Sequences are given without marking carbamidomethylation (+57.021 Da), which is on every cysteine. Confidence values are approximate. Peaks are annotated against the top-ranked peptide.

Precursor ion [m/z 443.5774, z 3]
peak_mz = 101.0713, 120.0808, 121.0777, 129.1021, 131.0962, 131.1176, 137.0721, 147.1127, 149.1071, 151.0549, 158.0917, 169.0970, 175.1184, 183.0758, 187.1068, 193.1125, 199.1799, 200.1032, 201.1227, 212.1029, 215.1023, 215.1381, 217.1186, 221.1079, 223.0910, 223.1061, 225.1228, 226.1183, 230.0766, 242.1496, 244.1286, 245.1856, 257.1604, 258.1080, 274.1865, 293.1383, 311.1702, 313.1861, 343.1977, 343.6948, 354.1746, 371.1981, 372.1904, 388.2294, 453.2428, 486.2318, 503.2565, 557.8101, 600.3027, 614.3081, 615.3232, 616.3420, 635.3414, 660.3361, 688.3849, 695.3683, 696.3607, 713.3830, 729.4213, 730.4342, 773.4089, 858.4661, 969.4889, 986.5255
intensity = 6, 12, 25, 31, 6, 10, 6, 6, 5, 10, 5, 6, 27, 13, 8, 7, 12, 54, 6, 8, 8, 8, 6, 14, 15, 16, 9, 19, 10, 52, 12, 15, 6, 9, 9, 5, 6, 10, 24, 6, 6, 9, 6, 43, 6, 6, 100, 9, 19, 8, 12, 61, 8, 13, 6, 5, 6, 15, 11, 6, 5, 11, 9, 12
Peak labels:
mz,ion
175.12,y1
274.19,y2
388.23,y3
503.26,y4
616.34,y5
729.42,y6
858.47,y7
986.53,y8
557.81,y9++
615.32,y10++
215.10,b2
343.20,b3
600.30,b5
713.38,b6
158.09,y1-NH3
257.16,y2-NH3
371.20,y3-NH3
486.23,y4-NH3
969.49,y8-NH3
453.24,b4-H2O
695.37,b6-H2O
696.36,b6-NH3
187.11,a2
230.08,internal DN
244.13,internal DK
258.11,internal QE
101.07,imm Q
Suggested sequence: VDKQELIDNVR, 0.99
Formula: C56H97N17O20; Matched intensity: 50%; Bond coverage: 10 of 10; Neutral mass: 1327.710 Da

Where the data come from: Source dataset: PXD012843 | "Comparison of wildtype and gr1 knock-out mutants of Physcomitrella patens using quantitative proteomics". Biological source: Physcomitrium patens. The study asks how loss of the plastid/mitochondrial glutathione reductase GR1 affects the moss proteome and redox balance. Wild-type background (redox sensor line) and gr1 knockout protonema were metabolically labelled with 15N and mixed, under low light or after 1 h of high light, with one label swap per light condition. Recorded for this sample: material: protonema; treatment: high light; time: 1 h; mixed genotypes: wild type background (plastid roGFP2 sensor line) and gr1 knockout. Enzyme: trypsin. Spectra from Q Exactive, fragmentation method HCD.